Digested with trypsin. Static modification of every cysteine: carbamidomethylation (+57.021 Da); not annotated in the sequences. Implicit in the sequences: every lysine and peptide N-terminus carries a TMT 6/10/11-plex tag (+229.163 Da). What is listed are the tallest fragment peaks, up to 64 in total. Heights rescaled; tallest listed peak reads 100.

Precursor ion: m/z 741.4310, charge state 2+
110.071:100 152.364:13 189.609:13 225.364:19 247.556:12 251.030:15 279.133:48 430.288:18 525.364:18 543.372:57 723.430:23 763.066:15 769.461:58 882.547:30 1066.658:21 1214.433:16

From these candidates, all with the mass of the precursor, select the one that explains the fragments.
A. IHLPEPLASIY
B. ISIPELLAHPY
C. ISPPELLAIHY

B
A count of matched b and y ions gives 0 for A, 6 for B and 1 for C.

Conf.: secure
Peaks accounted for: immonium H at 110.071 | b5 at 769.461 | b3 at 543.372 | y2 at 279.133 | b6 at 882.547 | b8 at 1066.658 | b2 at 430.288 | b3-H2O at 525.364